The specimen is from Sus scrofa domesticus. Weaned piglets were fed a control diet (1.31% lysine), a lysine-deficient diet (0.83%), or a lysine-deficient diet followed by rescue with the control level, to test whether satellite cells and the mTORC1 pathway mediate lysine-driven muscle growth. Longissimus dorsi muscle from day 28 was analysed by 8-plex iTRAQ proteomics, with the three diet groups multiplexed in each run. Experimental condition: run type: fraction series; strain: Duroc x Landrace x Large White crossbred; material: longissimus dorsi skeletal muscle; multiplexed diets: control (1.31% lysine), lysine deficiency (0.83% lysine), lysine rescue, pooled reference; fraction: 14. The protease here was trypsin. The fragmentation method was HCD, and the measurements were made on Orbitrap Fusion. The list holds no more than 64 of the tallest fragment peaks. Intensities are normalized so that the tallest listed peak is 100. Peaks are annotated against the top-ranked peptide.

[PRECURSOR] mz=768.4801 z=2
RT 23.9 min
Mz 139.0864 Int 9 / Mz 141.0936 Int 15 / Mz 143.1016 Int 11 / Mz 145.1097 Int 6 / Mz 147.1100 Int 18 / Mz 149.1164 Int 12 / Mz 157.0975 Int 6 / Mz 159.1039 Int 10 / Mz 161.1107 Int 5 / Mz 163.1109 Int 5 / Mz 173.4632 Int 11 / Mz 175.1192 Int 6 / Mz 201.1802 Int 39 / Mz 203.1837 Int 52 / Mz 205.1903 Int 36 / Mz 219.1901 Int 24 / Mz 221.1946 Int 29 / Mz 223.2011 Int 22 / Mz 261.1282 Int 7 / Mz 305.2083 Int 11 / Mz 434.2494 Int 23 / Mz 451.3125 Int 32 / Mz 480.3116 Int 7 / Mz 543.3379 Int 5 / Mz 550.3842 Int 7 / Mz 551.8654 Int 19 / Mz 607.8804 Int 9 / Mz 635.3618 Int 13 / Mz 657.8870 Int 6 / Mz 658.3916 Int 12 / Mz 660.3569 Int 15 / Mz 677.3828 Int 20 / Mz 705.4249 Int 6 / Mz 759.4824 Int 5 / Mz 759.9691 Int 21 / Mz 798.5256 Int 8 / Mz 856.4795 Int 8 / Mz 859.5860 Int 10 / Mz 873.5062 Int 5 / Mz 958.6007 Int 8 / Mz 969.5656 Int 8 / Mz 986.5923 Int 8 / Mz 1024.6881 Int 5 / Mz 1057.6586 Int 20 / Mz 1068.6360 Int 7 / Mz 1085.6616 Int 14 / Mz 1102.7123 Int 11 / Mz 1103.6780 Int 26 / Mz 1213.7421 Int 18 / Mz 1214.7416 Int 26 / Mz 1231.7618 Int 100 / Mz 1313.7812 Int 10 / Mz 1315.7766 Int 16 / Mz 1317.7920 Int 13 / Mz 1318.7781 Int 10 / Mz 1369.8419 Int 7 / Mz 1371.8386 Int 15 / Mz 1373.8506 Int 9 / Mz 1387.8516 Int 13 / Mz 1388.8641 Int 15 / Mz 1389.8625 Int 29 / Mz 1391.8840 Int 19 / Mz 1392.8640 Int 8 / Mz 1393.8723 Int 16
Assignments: y1 at 451.3125 | y2 at 550.3842 | y5 at 859.5860 | y7 at 1102.7123 | y7(2+) at 551.8654 | b1 at 434.2494 | b3 at 677.3828 | b5 at 873.5062 | b6 at 986.5923 | b7 at 1085.6616 | b7(2+) at 543.3379 | b3-NH3 at 660.3569 | b5-NH3 at 856.4795 | b6-NH3 at 969.5656 | b7-NH3 at 1068.6360 | a6 at 958.6007 | a7 at 1057.6586 | precursor-H2O(2+) at 759.4824 | precursor-NH3(2+) at 759.9691
Potential peptides:
* [iTRAQ8plex]-ESRPVIVK[iTRAQ8plex] (probable, 95%)
Elemental formula: C55[13C]14H122N18[15N]2O18
Mass error: -13.0 ppm
Intensity explained: 25%
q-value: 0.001
Observed mass: 1534.946 Da
Residues the ladder does not order: S2-R3, P4-V5